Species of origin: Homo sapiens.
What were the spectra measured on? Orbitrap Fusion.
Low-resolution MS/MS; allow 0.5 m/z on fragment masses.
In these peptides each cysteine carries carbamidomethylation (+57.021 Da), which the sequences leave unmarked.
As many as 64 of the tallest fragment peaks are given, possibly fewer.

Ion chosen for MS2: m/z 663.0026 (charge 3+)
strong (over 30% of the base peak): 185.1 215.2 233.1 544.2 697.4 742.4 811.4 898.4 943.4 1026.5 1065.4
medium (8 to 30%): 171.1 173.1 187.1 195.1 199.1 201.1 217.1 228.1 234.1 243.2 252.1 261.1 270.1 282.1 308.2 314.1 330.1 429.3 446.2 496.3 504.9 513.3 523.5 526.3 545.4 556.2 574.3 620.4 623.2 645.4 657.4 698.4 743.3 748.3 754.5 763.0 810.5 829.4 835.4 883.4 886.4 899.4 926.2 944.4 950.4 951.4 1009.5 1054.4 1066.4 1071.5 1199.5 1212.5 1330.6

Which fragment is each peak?
y1 185.1; b2-18 233.1; y2-18 282.1; y4 544.2; y4 isotope 545.4; b12^2 623.2; y5 645.4; b6 657.4; y6 742.4; y6 isotope 743.3; y14^2 763.0; y15-18^2 810.5; y7 829.4; b16-18^2 835.4; y8 886.4; b8-18 898.4; y17^2 926.2; y9 943.4; y9 isotope 944.4; b9-18 1026.5; y10-17 1054.4; y10 1071.5; y11 1199.5; y12 1330.6

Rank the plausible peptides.
K(+8.01)NVLGHMQQGGSPTPFDR(+10.01) - 99%

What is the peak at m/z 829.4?
m/z 829.4 corresponds to y7, i.e. the last 7 residues (SPTPFDR), charge 1+.

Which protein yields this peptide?
ATP-dependent 6-phosphofructokinase, muscle type (PFKM, P08237), residues 656 to 673.